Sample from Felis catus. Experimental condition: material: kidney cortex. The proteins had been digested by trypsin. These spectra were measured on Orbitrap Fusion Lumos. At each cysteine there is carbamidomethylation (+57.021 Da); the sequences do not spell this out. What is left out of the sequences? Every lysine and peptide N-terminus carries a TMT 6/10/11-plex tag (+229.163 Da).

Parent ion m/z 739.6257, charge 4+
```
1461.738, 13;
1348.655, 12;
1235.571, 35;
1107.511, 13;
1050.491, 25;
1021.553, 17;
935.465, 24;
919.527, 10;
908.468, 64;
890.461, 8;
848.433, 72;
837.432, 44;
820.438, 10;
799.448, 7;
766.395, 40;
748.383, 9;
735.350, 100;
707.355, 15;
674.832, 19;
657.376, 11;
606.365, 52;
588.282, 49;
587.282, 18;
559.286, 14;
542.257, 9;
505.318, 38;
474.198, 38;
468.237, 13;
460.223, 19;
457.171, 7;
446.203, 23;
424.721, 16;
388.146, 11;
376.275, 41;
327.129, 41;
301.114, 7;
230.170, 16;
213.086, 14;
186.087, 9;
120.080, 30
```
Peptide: DDQFLSDGQLLPDNFIAACTEK (near certain, 99%)
Elemental formula: C124[13C]8H205N29[15N]2O43S; Precursor mass error: -0.0 ppm; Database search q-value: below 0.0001; Protein: S-formylglutathione hydrolase (ESD, A0ABI7ZFB1); Position in protein: 225-246; Protein's organism: Felis catus
Assignments:
120.080: imm. F
186.087: internal-GQ
213.086: internal-PD
230.170: whole tag
301.114: internal-DGQ
327.129: internal-PDN
376.275: y1
388.146: internal-SDGQ
460.223: b2
474.198: internal-PDNF
505.318: y2
587.282: internal-PDNFI
588.282: b3
606.365: y3
707.355: a4
735.350: b4
748.383: y4-H2O
766.395: y4
820.438: a5
837.432: y5
848.433: b5
890.461: y6-H2O
908.468: y6
935.465: b6
1021.553: y7
1050.491: b7
1107.511: b8
1235.571: b9
1348.655: b10
1461.738: b11